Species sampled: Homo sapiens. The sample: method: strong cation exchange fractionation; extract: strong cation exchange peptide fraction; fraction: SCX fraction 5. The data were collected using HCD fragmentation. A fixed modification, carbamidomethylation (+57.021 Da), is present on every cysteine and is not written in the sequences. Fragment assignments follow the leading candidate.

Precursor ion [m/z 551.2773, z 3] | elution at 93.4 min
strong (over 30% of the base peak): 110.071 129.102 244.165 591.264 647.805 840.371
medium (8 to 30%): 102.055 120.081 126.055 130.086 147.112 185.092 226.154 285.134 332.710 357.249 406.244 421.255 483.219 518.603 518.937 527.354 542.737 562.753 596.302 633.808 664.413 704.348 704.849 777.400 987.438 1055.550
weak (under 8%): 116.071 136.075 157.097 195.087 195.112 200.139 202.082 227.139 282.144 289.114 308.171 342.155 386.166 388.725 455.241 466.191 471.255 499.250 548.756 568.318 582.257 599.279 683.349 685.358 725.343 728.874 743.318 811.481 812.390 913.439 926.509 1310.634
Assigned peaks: 147.11 y1, 244.17 y2, 357.25 y3, 527.35 y5, 664.41 y6, 332.71 y6 2+, 811.48 y7, 406.24 y7 2+, 926.51 y8, 1055.55 y9, 685.36 y12 2+, 728.87 y13 2+, 777.40 y14 2+, 518.60 y14 3+, 195.11 b2, 282.14 b3, 483.22 b5, 596.30 b6, 725.34 b7, 840.37 b8, 987.44 b9, 562.75 b10 2+, 591.26 b11 2+, 647.81 b12 2+, 704.35 b13 2+, 129.10 y1-H2O, 130.09 y1-NH3, 226.15 y2-H2O, 227.14 y2-NH3, 455.24 y8-NH3 2+, 466.19 b5-NH3, 582.26 b11-H2O 2+, 157.10 internal PS-CO, 185.09 internal PS, 195.09 internal HG, 202.08 internal SN, 285.13 internal FH, 289.11 internal SSN, 308.17 internal HGL, 342.16 internal FHG, 386.17 internal PSSN, 421.26 internal HGLL, 499.25 internal PSSNI, 102.06 immonium E, 110.07 immonium H, 120.08 immonium F, 518.94 y14 3+ M+1, 704.85 b13 2+ M+1
Candidate: PPSSNIEDFHGLLPK via the M+1 peak
Chance of being right: 90%
Modifications: none; Formula: C75H115N19O23; Monoisotopic mass: 1649.8413 Da; Intensity explained: 88%; Bond coverage: 13 of 14; Source protein: Matrin-3 (MATR3, P43243); Location: 273-287; Neutral mass: 1650.810 Da (M+1 peak)